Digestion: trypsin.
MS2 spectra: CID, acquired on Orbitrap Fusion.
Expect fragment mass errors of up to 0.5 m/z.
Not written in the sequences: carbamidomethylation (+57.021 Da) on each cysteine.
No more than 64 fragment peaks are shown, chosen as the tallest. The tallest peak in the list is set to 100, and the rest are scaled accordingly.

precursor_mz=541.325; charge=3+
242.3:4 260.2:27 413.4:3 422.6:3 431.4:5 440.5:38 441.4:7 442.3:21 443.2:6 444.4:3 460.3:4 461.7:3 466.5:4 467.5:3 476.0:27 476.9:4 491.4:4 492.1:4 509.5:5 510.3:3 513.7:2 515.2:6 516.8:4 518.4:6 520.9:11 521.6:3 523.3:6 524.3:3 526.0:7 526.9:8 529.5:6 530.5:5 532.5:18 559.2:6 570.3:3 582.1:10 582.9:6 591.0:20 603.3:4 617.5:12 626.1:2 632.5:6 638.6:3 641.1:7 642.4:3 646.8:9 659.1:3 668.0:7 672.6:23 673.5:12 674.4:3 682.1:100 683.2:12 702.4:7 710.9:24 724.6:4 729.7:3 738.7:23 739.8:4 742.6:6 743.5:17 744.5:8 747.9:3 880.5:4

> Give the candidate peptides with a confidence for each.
{"RGIDKATHAIVAELK": "high"}

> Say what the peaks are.
260.2,y2
440.5,b8^2
442.3,b4
443.2,b4 13C
460.3,y4
476.0,b9^2
491.4,y9^2
526.9,y10^2
532.5,b10^2
570.3,b5
582.1,b11^2 or y11-H2O^2
591.0,y11^2
617.5,b12^2
672.6,y6
673.5,y6 13C
682.1,b13^2
738.7,b14^2
743.5,y7
744.5,y7 13C
880.5,y8

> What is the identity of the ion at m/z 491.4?
The ion observed at m/z 491.4 is y9^2. It represents the last 9 residues (THAIVAELK), charge 2+.

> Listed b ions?
b4, b5, b8, b9, b10, b12, b13 and b14.

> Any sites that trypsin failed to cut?
2 missed: after R1 and K5.